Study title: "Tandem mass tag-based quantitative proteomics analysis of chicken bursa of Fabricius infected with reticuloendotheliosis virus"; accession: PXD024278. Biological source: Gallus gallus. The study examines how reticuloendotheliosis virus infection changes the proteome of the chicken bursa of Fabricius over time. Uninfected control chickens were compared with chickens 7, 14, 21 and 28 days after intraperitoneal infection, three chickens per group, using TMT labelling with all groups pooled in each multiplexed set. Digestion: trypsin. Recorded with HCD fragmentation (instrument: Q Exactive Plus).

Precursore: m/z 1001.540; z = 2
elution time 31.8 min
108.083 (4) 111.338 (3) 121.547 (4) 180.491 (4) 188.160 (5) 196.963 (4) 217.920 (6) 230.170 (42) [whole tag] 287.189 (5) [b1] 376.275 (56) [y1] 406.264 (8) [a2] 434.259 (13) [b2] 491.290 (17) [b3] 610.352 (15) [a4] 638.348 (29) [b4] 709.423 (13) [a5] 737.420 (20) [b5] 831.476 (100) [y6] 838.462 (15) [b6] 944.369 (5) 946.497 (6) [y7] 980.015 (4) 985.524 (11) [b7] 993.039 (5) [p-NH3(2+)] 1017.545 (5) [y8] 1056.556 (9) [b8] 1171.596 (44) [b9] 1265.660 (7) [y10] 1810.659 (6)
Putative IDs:
  [TMT6plex]-GFGFVTFADPGSVDK[TMT6plex]	very high, 99%
Modified residues: a TMT 6/10/11-plex tag on the N-terminus and a TMT 6/10/11-plex tag on K15 | Elemental formula: C88[13C]8H142N18[15N]2O26 | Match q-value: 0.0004 | Protein match: RNA-binding protein Musashi homolog 2 (MSI2, A0A8V1AIS2) | Organism: Gallus gallus